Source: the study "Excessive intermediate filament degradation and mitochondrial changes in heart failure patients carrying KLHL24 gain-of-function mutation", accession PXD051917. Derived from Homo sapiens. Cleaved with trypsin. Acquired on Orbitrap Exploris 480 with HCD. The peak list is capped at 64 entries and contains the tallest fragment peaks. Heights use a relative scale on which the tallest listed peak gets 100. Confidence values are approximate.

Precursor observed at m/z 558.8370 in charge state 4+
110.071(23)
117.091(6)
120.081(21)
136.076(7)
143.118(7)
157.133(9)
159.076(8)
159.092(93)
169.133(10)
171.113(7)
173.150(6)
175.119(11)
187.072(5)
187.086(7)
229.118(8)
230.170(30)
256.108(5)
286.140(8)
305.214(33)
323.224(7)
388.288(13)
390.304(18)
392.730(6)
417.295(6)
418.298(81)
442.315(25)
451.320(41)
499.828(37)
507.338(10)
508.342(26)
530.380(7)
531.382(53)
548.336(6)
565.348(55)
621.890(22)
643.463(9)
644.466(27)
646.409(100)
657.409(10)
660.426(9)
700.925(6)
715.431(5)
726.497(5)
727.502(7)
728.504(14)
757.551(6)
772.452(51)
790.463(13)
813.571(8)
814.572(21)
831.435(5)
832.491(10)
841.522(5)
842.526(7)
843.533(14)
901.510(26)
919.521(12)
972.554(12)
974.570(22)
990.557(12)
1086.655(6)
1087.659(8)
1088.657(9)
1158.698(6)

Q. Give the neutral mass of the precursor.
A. 2231.319 Da, found by subtracting 1.00728 from the m/z and multiplying the difference by 4.

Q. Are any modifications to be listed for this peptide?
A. Yes. To be listed: a TMTpro tag on the N-terminus, a TMTpro tag on K10 and a TMTpro tag on K11.

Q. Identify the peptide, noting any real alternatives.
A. (tmtpro)-LIDWSALMDK(tmtpro)K(tmtpro) (very high)

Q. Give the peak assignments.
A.
y1	451.320
y2^2+	442.315
y3^2+	499.828
y4^2+	565.348
y5^2+	621.890
y6^2+	657.409
y7^2+	700.925
b1	418.298
b2	531.382
b3	646.409
b4	832.491
b5	919.521
b6	990.557
b5-H2O	901.510
b6-H2O	972.554
a1	390.304
internal SA	159.076
internal ID	229.118
internal DK(tmtpro)	548.336
immonium W	159.092
whole tag	305.214

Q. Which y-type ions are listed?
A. y1, y2, y3, y4, y5, y6 and y7.

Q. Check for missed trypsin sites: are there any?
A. Yes; the enzyme missed 1, after K10.